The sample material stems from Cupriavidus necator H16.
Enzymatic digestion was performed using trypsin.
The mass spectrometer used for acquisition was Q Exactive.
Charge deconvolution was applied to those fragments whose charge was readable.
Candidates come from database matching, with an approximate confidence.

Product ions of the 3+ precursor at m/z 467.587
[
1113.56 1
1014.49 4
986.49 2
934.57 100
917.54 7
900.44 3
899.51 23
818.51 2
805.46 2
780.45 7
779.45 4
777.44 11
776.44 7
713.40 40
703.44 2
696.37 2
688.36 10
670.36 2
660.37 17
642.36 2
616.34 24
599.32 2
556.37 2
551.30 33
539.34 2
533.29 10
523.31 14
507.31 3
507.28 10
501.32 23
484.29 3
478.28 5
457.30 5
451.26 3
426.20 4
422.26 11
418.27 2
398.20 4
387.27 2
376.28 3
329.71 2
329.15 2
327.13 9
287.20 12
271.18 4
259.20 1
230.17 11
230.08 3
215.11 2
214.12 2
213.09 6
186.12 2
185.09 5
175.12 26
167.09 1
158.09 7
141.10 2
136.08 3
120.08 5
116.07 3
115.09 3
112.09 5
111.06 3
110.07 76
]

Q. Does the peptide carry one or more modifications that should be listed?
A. Yes (a TMT 6/10/11-plex tag on the N-terminus).

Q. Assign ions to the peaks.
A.
| m/z | ion |
|---|---|
| 175.12 | y1 +R |
| 387.27 | y3 +VL |
| 501.32 | y4 +N |
| 616.34 | y5 +D |
| 713.40 | y6 +P |
| 287.20 | b1 +(+229.16)-G |
| 551.30 | b3 +YT |
| 688.36 | b4 +H |
| 900.44 | b6 +PD |
| 1014.49 | b7 +N |
| 1113.56 | b8 +V |
| 158.09 | y1-NH3 |
| 271.18 | y2-NH3 |
| 484.29 | y4-NH3 |
| 599.32 | y5-NH3 |
| 696.37 | y6-NH3 |
| 533.29 | b3-H2O |
| 670.36 | b4-H2O |
| 259.20 | a1 |
| 422.26 | a2 |
| 523.31 | a3 |
| 660.37 | a4 |
| 986.49 | a7 |
| 185.09 | internal-PD-CO |
| 186.12 | internal-NV-CO |
| 213.09 | internal-PD |
| 214.12 | internal-NV |
| 230.08 | internal-DN |
| 327.13 | internal-PDN |
| 329.15 | internal-DNV |
| 426.20 | internal-PDNV |
| 110.07 | imm(H) |
| 112.09 | imm(R-NH3) |
| 136.08 | imm(Y) |
| 230.17 | tag ion |

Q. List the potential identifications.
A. (+229.16)-GYTHPDNVLR
Reliability: high, 99%